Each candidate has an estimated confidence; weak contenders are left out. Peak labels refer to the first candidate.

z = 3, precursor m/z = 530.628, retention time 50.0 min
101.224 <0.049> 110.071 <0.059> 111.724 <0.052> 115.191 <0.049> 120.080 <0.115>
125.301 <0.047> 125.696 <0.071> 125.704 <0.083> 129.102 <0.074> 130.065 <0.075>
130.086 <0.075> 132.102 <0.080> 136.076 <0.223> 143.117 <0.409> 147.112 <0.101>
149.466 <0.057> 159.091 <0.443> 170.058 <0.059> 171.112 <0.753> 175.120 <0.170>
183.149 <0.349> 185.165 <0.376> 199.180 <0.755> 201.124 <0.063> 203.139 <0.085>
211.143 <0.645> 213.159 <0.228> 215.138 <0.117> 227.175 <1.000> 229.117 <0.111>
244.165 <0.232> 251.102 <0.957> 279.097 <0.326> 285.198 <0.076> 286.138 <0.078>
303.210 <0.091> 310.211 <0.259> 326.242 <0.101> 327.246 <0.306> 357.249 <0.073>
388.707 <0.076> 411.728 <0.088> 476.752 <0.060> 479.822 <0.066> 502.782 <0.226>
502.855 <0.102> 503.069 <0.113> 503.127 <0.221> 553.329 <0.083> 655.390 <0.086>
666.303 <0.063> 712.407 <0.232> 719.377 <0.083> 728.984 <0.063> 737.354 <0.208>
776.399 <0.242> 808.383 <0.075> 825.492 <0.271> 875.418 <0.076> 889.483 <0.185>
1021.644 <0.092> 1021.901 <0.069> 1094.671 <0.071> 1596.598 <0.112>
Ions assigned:
- y1, 147.112
- y2, 303.210
- y6, 719.377
- y7, 776.399
- y7++, 388.707
- y8, 889.483
- b2, 279.097
- y1-H2O, 129.102
- y1-NH3, 130.086
- y2-H2O, 285.198
- y7-CH4SO, 712.407
- a2, 251.102
- immonium Y, 136.076
Assignment: DYLPLVLGPTAM[+15.9949]RK
Chance of being right: 40%
Close rivals: anything else (confidence 60%)
Neutral mass: 1588.862 Da

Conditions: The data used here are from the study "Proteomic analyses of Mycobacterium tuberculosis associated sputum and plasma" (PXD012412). Species listed for the study: Mycobacterium tuberculosis and Homo sapiens. Sample conditions: extract: FASP tryptic digest. Digest: trypsin. Mass spectrometer: Q Exactive. Fragmentation method: HCD.